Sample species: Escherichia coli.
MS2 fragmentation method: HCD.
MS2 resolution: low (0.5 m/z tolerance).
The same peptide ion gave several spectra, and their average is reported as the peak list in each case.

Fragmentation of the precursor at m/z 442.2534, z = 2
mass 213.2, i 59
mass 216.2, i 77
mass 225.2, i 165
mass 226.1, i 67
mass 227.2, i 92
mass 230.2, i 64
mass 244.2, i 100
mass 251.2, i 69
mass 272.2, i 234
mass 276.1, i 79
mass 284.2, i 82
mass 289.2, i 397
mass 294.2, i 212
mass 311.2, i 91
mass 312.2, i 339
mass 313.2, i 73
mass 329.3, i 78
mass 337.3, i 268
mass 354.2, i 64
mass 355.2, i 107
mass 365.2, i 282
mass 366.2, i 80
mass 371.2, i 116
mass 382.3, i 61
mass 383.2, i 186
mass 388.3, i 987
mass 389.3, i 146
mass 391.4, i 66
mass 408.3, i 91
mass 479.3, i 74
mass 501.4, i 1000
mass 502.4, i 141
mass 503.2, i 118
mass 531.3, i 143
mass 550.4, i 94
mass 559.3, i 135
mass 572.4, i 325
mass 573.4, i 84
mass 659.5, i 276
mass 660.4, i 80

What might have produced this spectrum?
#1 E[Glu->pyro-Glu]LSALVNR (confident)

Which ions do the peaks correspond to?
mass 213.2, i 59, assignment unknown
mass 216.2, i 77, assignment unknown
mass 225.2, i 165, assignment b2
mass 226.1, i 67, assignment unknown
mass 227.2, i 92, assignment unknown
mass 230.2, i 64, assignment unknown
mass 244.2, i 100, assignment unknown
mass 251.2, i 69, assignment y4 2+
mass 272.2, i 234, assignment y2-NH3
mass 276.1, i 79, assignment unknown
mass 284.2, i 82, assignment a3
mass 289.2, i 397, assignment y2
mass 294.2, i 212, assignment b3-H2O
mass 311.2, i 91, assignment unknown
mass 312.2, i 339, assignment b3
mass 313.2, i 73, assignment unknown
mass 329.3, i 78, assignment unknown
mass 337.3, i 268, assignment unknown
mass 354.2, i 64, assignment unknown
mass 355.2, i 107, assignment unknown
mass 365.2, i 282, assignment b4-H2O
mass 366.2, i 80, assignment b4-H2O iso1
mass 371.2, i 116, assignment y3-NH3
mass 382.3, i 61, assignment unknown
mass 383.2, i 186, assignment b4
mass 388.3, i 987, assignment y3
mass 389.3, i 146, assignment y3 iso1
mass 391.4, i 66, assignment unknown
mass 408.3, i 91, assignment unknown
mass 479.3, i 74, assignment b5-NH3
mass 501.4, i 1000, assignment y4
mass 502.4, i 141, assignment y4 iso1
mass 503.2, i 118, assignment unknown
mass 531.3, i 143, assignment unknown
mass 550.4, i 94, assignment unknown
mass 559.3, i 135, assignment unknown
mass 572.4, i 325, assignment y5
mass 573.4, i 84, assignment y5 iso1
mass 659.5, i 276, assignment y6
mass 660.4, i 80, assignment y6 iso1

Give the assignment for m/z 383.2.
For m/z 383.2, the assignment is b4: the first 4 residues (ELSA), charge 1+.

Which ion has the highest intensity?
That peak, m/z 501.4, is y4: the last 4 residues (LVNR), charge 1+.